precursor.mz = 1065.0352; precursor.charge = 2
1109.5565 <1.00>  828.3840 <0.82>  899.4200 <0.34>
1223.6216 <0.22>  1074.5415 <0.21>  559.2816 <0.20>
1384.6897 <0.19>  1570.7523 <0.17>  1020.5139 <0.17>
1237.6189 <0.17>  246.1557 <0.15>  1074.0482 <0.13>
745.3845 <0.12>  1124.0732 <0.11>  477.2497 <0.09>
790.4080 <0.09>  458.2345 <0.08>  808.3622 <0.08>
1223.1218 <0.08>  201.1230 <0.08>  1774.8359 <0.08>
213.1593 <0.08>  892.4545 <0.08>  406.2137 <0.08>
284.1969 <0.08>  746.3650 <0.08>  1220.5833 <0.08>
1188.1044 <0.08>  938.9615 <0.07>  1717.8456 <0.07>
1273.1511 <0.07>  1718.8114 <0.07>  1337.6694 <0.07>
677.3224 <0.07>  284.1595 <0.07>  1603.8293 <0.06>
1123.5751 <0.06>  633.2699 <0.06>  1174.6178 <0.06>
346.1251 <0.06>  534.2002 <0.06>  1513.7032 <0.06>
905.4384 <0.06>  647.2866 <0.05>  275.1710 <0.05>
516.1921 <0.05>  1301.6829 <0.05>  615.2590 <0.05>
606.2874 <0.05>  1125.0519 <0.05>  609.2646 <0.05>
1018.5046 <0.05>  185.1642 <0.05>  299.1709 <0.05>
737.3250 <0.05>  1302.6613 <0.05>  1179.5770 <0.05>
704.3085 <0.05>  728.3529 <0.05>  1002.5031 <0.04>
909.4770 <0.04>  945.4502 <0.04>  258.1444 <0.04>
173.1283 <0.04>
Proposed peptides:
#1 LVAAGFGEFQPIAPGDTPDAR	near certain
Modifications: none
Molecular formula: C96H145N25O30
Precursor error: -1.4 ppm
Backbone bonds with an ion: 12 of 20
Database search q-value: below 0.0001
Order not fixed by the main ion series: L1-V2, G5-F6, G7-E8, P11-I12, P14-D16, P18-D19, A20-R21
Fragment ions:
- y2, 246.1557
- y4, 458.2345
- y5, 559.2816
- y8, 828.3840
- y9, 899.4200
- y11, 1109.5565
- y12, 1237.6189
- y13, 1384.6897
- y15, 1570.7523
- y17, 1774.8359
- b2, 213.1593
- b3, 284.1969
- b8, 745.3845
- b9, 892.4545
- b10, 1020.5139
- b13, 1301.6829
- y12-NH3, 1220.5833
- b10-H2O, 1002.5031
- a2, 185.1642
- internal VAAG, 299.1709

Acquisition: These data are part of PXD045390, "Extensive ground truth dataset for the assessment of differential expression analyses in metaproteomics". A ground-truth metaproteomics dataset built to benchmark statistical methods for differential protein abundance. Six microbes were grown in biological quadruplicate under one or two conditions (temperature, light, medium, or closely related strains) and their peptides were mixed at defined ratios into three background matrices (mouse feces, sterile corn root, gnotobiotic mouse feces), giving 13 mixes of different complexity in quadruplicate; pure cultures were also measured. Peptides were produced with trypsin as the protease. Mass spectrometer: Orbitrap Exploris 480. Fragmentation method: HCD.